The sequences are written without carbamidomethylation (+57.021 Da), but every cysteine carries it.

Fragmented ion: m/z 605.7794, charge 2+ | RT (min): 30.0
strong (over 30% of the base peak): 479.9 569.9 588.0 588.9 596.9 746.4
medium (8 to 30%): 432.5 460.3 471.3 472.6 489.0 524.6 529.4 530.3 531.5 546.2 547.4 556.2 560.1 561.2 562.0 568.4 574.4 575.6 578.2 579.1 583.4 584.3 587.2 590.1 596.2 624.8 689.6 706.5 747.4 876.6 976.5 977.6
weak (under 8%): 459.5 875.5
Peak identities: 472.6 = y4 | 479.9 = y9-H2O++ | 489.0 = y9++ | 529.4 = y5 | 530.3 = y5 isotope | 596.9 = precursor-H2O++ | 689.6 = y6 | 746.4 = y7 | 747.4 = y7 isotope | 875.5 = y8 | 976.5 = y9 | 977.6 = y9 isotope
Likeliest peptide: FSTEGCGPLSR (prob. 99%)
Modified residues: only the fixed ones
Molecular formula: C50H79N15O18S
Calculated mass: 1209.5448 Da
Explained intensity: 36%
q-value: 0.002
Source protein: Exported protein, putative (ACA1_207480, L8H0M4)
Residues whose order the peaks leave open: F1-S2, P8-R11

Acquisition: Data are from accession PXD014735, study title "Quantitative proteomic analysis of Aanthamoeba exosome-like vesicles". Origin (species): Acanthamoeba castellanii. The sample: strain: ATCC 30010; material: extracellular vesicles from culture supernatant; medium: PYG medium (proteose peptone yeast extract glucose); extract: exosome-like vesicle protein, trypsin digest, desalted. Digest: trypsin. Instrument and fragmentation method: LTQ Orbitrap, CID. Expect fragment mass errors of up to 0.5 m/z.